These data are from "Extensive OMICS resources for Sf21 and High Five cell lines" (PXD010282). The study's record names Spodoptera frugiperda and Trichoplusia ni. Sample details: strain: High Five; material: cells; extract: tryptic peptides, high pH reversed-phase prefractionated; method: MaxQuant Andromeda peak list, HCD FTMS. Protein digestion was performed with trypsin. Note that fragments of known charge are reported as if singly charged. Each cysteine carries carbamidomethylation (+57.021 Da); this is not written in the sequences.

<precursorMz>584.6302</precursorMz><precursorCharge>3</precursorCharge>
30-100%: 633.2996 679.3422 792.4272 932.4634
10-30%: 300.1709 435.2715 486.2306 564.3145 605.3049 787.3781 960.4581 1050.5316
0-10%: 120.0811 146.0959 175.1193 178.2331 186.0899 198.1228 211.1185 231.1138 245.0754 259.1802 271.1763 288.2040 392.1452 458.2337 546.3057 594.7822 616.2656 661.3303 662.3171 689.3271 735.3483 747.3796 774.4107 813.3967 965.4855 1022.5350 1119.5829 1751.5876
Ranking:
- AREEFPT[Dehydrated]FIDEFIR, probability 90%
PTMs: dehydration on T7
Calculated monoisotopic mass: 1750.8679 Da
Precursor mass error: +0.5 ppm
Matched peaks: 120.0811 = immonium F, 175.1193 = y1, 211.1185 = b2-17, 231.1138 = T[Dehydrated]F internal, 245.0754 = DE internal, 271.1763 = y2-17, 288.2040 = y2, 392.1452 = DEF internal, 435.2715 = y3, 458.2337 = a4, 486.2306 = b4, 546.3057 = y4-18, 564.3145 = y4, 594.7822 = b10^2+, 605.3049 = a5, 633.2996 = b5, 661.3303 = y5-18, 662.3171 = y5-17, 679.3422 = y5, 774.4107 = y6-18, 792.4272 = y6, 813.3967 = b7, 932.4634 = a8, 960.4581 = b8, 1022.5350 = y8, 1119.5829 = y9